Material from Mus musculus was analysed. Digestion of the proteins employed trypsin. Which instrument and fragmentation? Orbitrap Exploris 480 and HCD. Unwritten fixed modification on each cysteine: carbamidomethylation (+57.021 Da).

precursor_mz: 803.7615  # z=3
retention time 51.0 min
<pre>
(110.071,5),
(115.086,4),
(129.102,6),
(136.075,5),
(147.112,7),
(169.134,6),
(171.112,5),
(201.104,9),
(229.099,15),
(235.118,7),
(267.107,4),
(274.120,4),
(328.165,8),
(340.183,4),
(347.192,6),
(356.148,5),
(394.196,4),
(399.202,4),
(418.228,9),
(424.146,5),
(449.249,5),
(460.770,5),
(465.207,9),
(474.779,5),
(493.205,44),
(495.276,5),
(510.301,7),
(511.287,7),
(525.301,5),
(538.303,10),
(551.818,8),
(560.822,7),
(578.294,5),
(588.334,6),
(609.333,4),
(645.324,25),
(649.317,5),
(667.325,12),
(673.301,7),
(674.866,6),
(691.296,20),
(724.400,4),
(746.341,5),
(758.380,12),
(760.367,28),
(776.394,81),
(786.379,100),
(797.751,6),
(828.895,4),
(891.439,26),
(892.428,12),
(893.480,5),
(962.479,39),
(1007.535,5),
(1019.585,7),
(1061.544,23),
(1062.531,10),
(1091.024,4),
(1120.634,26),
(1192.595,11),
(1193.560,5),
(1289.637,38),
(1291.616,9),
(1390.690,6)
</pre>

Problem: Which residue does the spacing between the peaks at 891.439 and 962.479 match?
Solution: That is a gap of 71.040, so it matches alanine (A) (residue mass 71.037).

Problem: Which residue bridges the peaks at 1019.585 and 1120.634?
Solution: The two peaks differ by 101.049; this matches threonine (T), residue mass 101.048.

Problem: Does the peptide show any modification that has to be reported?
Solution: No, there is none to report.

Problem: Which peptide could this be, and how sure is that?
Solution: {"LPEGKPVQVATPMVASSEAVAAEK": "99%"}

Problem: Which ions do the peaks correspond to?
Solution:
mz,ion
129.102,y1-H2O+
147.112,y1+
201.104,y4-NH3++
340.183,b3+
347.192,y3+
394.196,y8-NH3++
399.202,internal PMVA
418.228,y4+
474.779,b9++
510.301,b10++
525.301,b5+
551.818,b11-H2O++
560.822,b11++
588.334,y6+
645.324,y13++
674.866,b13++
724.400,b14++
797.751,parent-H2O+++
891.439,y9+
962.479,y10+
1019.585,b10+
1061.544,y11+
1120.634,b11+
1192.595,y12+
1289.637,y13+
1390.690,y14+

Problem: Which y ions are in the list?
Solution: y1, y3, y4, y6, y9, y10, y11, y12, y13 and y14.

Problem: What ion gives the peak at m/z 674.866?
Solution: At m/z 674.866: b13++, corresponding to the first 13 residues (LPEGKPVQVATPM), charge 2+.

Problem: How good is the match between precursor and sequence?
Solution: Compared with the calculated m/z (803.7613), the error amounts to +0.2 ppm.

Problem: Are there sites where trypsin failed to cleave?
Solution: No missed sites.